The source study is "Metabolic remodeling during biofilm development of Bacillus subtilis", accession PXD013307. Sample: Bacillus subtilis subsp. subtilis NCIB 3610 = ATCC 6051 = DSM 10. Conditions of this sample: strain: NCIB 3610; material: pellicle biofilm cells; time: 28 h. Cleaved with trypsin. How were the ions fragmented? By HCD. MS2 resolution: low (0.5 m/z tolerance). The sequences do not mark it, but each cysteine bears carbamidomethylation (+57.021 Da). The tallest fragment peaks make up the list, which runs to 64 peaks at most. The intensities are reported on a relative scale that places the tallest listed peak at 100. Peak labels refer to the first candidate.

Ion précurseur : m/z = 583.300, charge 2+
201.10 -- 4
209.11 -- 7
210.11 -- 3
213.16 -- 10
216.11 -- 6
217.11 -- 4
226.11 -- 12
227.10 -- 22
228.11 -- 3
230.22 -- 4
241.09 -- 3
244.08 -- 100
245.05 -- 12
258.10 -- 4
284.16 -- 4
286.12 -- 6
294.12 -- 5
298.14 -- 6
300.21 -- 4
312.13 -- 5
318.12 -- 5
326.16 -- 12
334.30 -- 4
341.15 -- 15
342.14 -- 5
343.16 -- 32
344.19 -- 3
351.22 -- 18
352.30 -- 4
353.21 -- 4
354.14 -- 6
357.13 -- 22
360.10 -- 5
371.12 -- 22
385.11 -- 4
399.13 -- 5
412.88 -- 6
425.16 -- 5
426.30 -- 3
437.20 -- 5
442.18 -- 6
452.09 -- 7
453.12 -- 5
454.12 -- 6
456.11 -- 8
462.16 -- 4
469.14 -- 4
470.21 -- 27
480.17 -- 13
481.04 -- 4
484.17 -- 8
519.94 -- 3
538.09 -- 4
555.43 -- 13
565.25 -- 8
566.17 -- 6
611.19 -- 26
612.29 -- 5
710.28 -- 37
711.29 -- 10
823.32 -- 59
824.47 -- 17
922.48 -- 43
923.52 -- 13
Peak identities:
294.12 → y2 +FK
351.22 → y3 +G
480.17 → y4 +E
611.19 → y5 +M
710.28 → y6 +V
823.32 → y7 +I
922.48 → y8 +V
244.08 → b2 +DQ
343.16 → b3 +V
456.11 → b4 +I
462.16 → y4-H2O
226.11 → b2-H2O
227.10 → b2-NH3
326.16 → b3-NH3
216.11 → a2
352.30 → y3 13C
481.04 → y4 13C
612.29 → y5 13C
711.29 → y6 13C
824.47 → y7 13C
923.52 → y8 13C
Candidates:
#1 DQVIVMEGFK (confidence 0.99)
PTMs: none | Explained intensity: 60% | Measured neutral mass: 1164.585 Da | Order not fixed by the main ion series: D1-Q2, F9-K10